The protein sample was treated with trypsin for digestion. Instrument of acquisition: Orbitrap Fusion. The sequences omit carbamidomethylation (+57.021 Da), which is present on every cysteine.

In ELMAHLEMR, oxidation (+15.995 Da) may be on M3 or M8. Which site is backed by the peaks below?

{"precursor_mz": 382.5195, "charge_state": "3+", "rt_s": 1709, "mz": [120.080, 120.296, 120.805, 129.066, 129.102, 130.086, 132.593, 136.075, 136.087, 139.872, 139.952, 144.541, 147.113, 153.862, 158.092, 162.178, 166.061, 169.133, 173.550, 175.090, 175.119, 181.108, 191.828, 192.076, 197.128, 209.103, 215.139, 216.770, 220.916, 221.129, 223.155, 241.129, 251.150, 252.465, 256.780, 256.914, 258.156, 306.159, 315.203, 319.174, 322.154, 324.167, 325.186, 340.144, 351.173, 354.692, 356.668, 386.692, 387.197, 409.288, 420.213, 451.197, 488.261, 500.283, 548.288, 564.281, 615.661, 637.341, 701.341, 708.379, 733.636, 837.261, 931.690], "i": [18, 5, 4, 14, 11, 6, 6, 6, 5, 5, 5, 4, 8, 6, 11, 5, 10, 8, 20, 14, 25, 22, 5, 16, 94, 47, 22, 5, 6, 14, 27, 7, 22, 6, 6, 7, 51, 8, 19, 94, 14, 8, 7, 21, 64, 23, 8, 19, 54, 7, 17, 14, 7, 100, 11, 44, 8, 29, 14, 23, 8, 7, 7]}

The answer is M8, corresponding to ELMAHLEM[Oxidation]R. The site that agrees with y5^2+ at 351.173, y6^2+ at 386.692 and y4 at 564.281 is M8 and not M3.

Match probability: 99%
Annotation:
- y1, 175.119
- y2, 322.154
- y3, 451.197
- y4, 564.281
- y5, 701.341
- y5^2+, 351.173
- y6^2+, 386.692
- y1-NH3, 158.092
- y2-CH4SO, 258.156
- y3-CH4SO, 387.197
- y4-CH4SO, 500.283
- y5-CH4SO, 637.341
- y5-CH4SO^2+, 319.174
- y6-CH4SO, 708.379
- y6-CH4SO^2+, 354.692
- a2, 215.139